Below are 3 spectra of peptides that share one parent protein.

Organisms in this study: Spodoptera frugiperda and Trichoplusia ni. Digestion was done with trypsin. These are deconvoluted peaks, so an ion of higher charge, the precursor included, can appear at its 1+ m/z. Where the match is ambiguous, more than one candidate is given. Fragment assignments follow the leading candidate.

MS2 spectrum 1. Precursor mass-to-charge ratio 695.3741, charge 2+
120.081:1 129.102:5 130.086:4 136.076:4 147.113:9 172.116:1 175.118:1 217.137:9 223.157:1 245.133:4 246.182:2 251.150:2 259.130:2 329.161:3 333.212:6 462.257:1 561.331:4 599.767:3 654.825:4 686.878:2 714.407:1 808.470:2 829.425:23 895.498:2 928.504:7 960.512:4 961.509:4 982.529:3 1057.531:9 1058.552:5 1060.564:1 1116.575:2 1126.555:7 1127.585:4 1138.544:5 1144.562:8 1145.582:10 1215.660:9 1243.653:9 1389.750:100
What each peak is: y1-H2O = 129.10; y1-NH3 = 130.09; y1 = 147.11; y2 = 246.18; y3 = 333.21; y4 = 462.26; y5 = 561.33; b6 = 714.41; b7 = 829.43; b8 = 928.50; b9 = 1057.53; a10 = 1116.58; b10-H2O = 1126.56; b10 = 1144.56; b11 = 1243.65; precursor = 1389.75
Shortlist:
1) LRELMADVESVK (99%)

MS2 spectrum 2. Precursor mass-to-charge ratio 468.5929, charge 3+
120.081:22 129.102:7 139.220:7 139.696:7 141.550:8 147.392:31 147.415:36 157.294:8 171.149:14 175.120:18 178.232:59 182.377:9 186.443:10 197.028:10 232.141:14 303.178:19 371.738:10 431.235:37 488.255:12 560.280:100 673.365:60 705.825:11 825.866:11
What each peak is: immonium F = 120.08; a2 = 171.15; y1 = 175.12; y2 = 232.14; y3 = 303.18; y4 = 431.24; y5 = 560.28; y6 = 673.37
Shortlist:
1) VVQSGFLLEQAGR (99%)

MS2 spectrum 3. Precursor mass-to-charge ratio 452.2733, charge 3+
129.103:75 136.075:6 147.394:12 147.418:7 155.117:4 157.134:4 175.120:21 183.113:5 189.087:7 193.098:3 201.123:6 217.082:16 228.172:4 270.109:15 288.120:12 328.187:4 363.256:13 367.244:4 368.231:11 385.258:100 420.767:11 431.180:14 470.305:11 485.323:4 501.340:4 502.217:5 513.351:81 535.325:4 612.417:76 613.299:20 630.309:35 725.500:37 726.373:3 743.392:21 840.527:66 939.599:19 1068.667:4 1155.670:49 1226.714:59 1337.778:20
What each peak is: y1 = 175.12; b2-NH3 = 183.11; int. SE-CO = 189.09; int. SE = 217.08; int. VK = 228.17; int. ASE-H2O = 270.11; int. ASE = 288.12; int. VDI = 328.19; y6^2 = 363.26; y3-H2O = 367.24; y3-NH3 = 368.23; y3 = 385.26; y7^2 = 420.77; int. SEVD = 431.18; y8^2 = 470.31; y4 = 513.35; y5 = 612.42; b6 = 630.31; y6 = 725.50; b7-NH3 = 726.37; b7 = 743.39; y7 = 840.53; y8 = 939.60; y10 = 1155.67; y11 = 1226.71
Shortlist:
1) KASEVDIVKPLR (99%)

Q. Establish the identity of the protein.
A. Programmed cell death 6-interacting protein (LOC113493341, A0A7E5VFQ6, Trichoplusia ni).

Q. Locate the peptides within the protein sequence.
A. KASEVDIVKPLR (27-38), VVQSGFLLEQAGR (305-317), LRELMADVESVK (569-580).

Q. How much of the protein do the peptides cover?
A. covered=37; length=850 residues; coverage=4%